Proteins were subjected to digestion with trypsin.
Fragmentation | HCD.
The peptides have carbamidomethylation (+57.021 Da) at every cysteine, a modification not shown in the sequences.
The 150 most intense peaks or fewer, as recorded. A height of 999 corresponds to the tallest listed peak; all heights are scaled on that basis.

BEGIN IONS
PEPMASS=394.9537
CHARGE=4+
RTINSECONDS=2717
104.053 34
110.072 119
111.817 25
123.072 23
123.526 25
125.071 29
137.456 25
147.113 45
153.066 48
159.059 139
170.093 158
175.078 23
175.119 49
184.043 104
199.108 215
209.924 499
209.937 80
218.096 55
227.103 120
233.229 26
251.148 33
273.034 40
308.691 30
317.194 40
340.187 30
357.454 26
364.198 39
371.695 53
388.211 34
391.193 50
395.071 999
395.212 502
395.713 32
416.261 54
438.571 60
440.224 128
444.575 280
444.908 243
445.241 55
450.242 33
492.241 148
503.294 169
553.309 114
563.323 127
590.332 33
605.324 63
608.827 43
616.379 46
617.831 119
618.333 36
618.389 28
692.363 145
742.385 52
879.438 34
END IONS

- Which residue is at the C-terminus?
  Arginine, symbol R.

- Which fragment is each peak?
  104.053: immonium M | 110.072: immonium H | 175.119: y1 | 218.096: a2 | 340.187: int PEI | 371.695: y6^2+ | 388.211: int LHH | 391.193: y3 | 440.224: y7^2+ | 444.575: y11^3+ | 444.908: y11^3+ 13C | 445.241: y11^3+ 13C2 | 492.241: y4 | 553.309: y9^2+ | 590.332: int PEILH | 605.324: y5 | 608.827: y10-H2O^2+ | 617.831: y10^2+ | 618.333: y10^2+ 13C | 742.385: y6 | 879.438: y7

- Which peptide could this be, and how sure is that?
  NMPEILHHLTTDR, probability 99%

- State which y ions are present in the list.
  y1, y3, y4, y5, y6, y7, y9, y10 and y11.

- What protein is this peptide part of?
  Protein artemis (DCLRE1C, Q96SD1), residues 237 to 249.